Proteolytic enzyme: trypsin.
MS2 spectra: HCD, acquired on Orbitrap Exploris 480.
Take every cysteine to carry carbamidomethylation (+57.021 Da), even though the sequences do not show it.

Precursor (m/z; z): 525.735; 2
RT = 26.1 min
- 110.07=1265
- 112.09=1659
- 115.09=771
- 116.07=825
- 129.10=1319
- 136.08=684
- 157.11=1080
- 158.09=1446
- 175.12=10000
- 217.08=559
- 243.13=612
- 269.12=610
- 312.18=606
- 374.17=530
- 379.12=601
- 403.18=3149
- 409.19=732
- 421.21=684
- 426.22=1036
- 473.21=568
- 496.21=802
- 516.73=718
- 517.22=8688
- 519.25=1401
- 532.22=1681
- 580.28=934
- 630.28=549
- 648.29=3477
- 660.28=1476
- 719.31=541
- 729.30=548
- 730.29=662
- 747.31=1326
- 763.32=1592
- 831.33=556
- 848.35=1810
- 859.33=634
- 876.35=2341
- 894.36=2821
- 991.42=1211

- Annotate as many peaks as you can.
  y(1)+ +R 175.12 | y(4)+ +QSE 519.25 | y(5)+ +E 648.29 | y(6)+ +D 763.32 | y(7)+ +M 894.36 | b(3)+ +RMD 403.18 | b(4)+ +E 532.22 | b(5)+ +Q 660.28 | b(6)+ +S 747.31 | b(7)+ +E 876.35 | y(1)-H2O+ 157.11 | y(1)-NH3+ 158.09 | y(5)-H2O+ 630.28 | b(6)-H2O+ 729.30 | b(6)-NH3+ 730.29 | b(7)-NH3+ 859.33 | a(6)+ 719.31 | a(7)+ 848.35 | precursor-H2O++ 516.73 | precursor-NH3++ 517.22 | internal SE 217.08 | imm(R-NH3) 112.09

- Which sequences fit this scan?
  RMDEQSER (prob. 0.99)